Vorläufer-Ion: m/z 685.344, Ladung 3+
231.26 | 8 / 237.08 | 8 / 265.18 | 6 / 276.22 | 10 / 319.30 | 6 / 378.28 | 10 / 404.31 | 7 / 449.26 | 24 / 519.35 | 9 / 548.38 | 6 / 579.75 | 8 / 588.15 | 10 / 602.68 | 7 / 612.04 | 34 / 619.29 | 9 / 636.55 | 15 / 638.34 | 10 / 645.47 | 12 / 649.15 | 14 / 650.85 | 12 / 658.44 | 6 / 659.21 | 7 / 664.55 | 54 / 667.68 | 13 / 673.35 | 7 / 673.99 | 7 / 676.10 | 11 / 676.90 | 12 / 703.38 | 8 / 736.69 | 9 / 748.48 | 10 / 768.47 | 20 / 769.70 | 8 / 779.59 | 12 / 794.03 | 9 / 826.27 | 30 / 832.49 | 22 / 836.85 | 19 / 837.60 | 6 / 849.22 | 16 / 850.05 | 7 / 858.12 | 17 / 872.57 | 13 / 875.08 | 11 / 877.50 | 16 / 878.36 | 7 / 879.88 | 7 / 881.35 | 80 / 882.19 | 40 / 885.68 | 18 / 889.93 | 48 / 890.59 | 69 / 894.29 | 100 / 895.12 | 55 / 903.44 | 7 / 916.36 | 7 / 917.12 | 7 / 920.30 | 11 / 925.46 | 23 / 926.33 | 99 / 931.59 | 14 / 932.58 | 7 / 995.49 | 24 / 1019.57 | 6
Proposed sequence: FKQDAIEVKDDTM(+15.99)VVDGK (prob. 99%)
Mods: oxidation on M13 | Share of listed intensity explained: 37% | Bonds covered: 12 of 17 | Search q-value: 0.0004
Peak identities: y3 at 319.30, y6 at 664.55, y9 at 995.49, y11++ at 612.04, y14++ at 768.47, y15++ at 826.27, y16++ at 889.93, b2 at 276.22, b3 at 404.31, b4 at 519.35, b6 at 703.38, b7 at 832.49, b8 at 931.59, b10++ at 588.15, b11++ at 645.47, b16++ at 926.33, y7-NH3 at 748.48, b16-H2O++ at 917.12, b11-H2O++ or y17+++ at 636.55, b8 isotope at 932.58

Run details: The study covers Acetobacterium wieringae and Anaerotignum neopropionicum DSM 3847. Conditions of this sample: strain: Acetobacterium wieringae strain JM + Anaerotignum neopropionicum DSM 3847; material: cell pellet; treatment: carbon monoxide with 20 mM acetate; medium: basal medium with 1 mM formate, 0.1 g/L yeast extract, 20 mM acetate, CO/N2/CO2 (50:30:20) headspace; time: day 4; extract: SDS lysate, in-gel trypsin digest; fraction: gel slice 2. Protease for the digest: trypsin. The instrument was LTQ Orbitrap, and the fragmentation method was CID. Expect fragment mass errors of up to 0.5 m/z.